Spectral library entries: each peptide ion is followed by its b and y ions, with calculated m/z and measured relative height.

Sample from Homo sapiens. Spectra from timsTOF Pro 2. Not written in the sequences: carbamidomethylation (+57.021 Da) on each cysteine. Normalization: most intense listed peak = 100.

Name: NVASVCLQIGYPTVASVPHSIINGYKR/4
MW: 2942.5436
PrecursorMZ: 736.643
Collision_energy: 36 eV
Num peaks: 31
285.156 49 b3
303.214 9 y2
372.188 30 b4
471.256 42 b5
523.299 73 y4
592.830 100 y10²⁺
631.287 15 b6
637.342 9 y5
642.365 39 y11²⁺
685.881 8 y12²⁺
721.399 27 y13²⁺
744.371 37 b7
750.426 30 y6
770.933 72 y14²⁺
821.457 19 y15²⁺
863.510 12 y7
869.984 39 y16²⁺
872.429 35 b8
950.542 9 y8
951.515 53 y17²⁺
980.026 31 y18²⁺
985.514 34 b9
1036.568 17 y19²⁺
1042.535 9 b10
1087.601 40 y9
1100.597 10 y20²⁺
1184.653 55 y10
1237.155 25 y22²⁺
1283.722 8 y11
1441.791 52 y13
1641.907 17 y15

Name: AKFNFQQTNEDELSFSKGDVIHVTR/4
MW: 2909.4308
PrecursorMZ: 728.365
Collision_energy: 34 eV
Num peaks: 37
256.651 28 y4²⁺
276.167 26 y2
347.208 25 b3
368.692 27 b6²⁺
375.235 25 y3
432.722 41 b7²⁺
448.751 35 y8²⁺
461.251 16 b4
483.246 32 b8²⁺
512.294 74 y4
512.799 26 y9²⁺
540.267 44 b9²⁺
556.315 100 y10²⁺
608.319 27 b5
625.378 41 y5
629.849 58 y11²⁺
673.365 61 y12²⁺
724.446 12 y6
729.907 55 y13²⁺
736.378 21 b6
794.428 26 y14²⁺
839.473 42 y7
851.942 14 y15²⁺
864.436 19 b7
896.495 13 y8
916.463 30 y16²⁺
965.484 7 b8
973.484 16 y17²⁺
1024.008 26 y18²⁺
1024.590 23 y9
1079.527 27 b9
1094.003 14 b19²⁺
1111.622 14 y10
1258.690 35 y11
1345.722 28 y12
1452.639 30 b12
1565.723 17 b13

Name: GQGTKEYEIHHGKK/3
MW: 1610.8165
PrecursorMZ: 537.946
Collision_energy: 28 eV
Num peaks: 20
303.677 43 y5²⁺
332.229 73 y3
360.219 34 y6²⁺
469.288 49 y4
506.272 61 y8²⁺
570.793 89 y9²⁺
572.275 41 b10²⁺
601.294 60 b6
606.347 70 y5
634.841 54 y10²⁺
640.805 100 b11²⁺
713.875 48 y12²⁺
719.431 28 y6
733.363 59 b13²⁺
764.357 63 b7
848.474 13 y7
893.400 69 b8
1006.484 12 b9
1140.580 45 y9
1143.543 24 b10

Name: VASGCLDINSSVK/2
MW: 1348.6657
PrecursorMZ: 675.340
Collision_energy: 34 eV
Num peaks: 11
333.213 11 y3
420.245 31 y4
534.288 100 y5
647.372 94 y6
762.399 54 y7
816.392 18 b8
875.483 18 y8
1035.514 39 y9
1092.535 40 y10
1179.567 9 y11
1250.604 37 y12

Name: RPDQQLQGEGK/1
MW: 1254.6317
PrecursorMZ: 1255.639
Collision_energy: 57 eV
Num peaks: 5
369.188 19 b3
625.305 100 b5
887.458 16 y8
1002.485 85 y9
1052.512 63 b9

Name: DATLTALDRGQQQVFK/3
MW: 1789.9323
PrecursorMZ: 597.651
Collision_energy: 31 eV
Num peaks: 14
288.119 43 b3
294.181 49 y2
521.308 46 y4
553.291 40 y9²⁺
571.794 96 b11²⁺
609.833 11 y10²⁺
635.823 10 b12²⁺
645.352 100 y11²⁺
695.875 100 y12²⁺
752.418 37 y13²⁺
802.941 20 y14²⁺
990.548 61 y8
1218.659 12 y10
1289.696 16 y11

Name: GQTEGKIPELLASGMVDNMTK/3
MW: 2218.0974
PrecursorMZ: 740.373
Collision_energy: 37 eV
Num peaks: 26
248.160 50 y2
379.201 79 y3
406.219 68 b8²⁺
470.740 33 b9²⁺
473.199 20 b5
493.244 100 y4
527.239 9 y10²⁺
527.282 34 b10²⁺
583.824 21 b11²⁺
601.294 42 b6
608.271 61 y5
640.323 30 y12²⁺
707.339 68 y6
714.378 57 b7
806.424 8 b16²⁺
838.380 42 y7
895.401 93 y8
940.473 46 b9
982.433 73 y9
1017.516 23 y19²⁺
1053.470 62 y10
1053.557 25 b10
1166.554 8 y11
1166.642 53 b11
1237.679 34 b12
1505.734 8 y14

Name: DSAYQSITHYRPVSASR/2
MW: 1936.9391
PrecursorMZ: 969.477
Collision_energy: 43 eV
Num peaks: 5
262.151 18 y2
437.167 18 b4
616.341 53 y6
772.442 100 y7
935.506 51 y8

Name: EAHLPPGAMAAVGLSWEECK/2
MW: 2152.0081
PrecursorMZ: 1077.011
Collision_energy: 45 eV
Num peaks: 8
338.146 73 b3
451.230 100 b4
565.229 93 y4
773.394 30 b8
1008.445 12 y8
1046.509 25 b11
1145.577 64 b12
1178.551 29 y10

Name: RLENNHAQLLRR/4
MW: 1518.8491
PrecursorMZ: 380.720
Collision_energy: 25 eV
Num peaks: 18
270.192 14 b2
279.198 27 y4²⁺
314.164 22 b5²⁺
331.220 4 y2
343.227 31 y5²⁺
378.746 100 y6²⁺
382.694 26 b6²⁺
399.235 43 b3
418.212 24 b7²⁺
444.304 8 y3
447.275 13 y7²⁺
482.241 13 b8²⁺
513.278 49 b4
557.388 13 y4
595.325 10 b10²⁺
625.839 32 y10²⁺
627.321 70 b5
685.447 21 y5

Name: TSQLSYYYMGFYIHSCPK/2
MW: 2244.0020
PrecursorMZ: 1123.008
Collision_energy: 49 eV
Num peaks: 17
317.146 14 b3
404.196 51 y3
430.230 84 b4
491.228 100 y4
517.262 58 b5
628.287 86 y5
680.325 60 b6
741.371 69 y6
843.388 40 b7
904.435 79 y7
1006.452 60 b8
1051.503 18 y8
1108.524 69 y9
1239.565 16 y10
1341.582 15 b11
1402.628 32 y11
1565.692 42 y12

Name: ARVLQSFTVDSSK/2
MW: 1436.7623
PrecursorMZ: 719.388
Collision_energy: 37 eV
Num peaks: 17
228.146 54 b2
321.177 63 y3
436.204 17 y4
440.298 68 b4
535.272 80 y5
568.357 14 b5
636.320 83 y6
655.389 45 b6
783.388 72 y7
802.457 100 b7
870.420 34 y8
903.505 38 b8
998.479 14 y9
1002.573 100 b9
1117.600 59 b10
1204.632 14 b11
1291.664 34 b12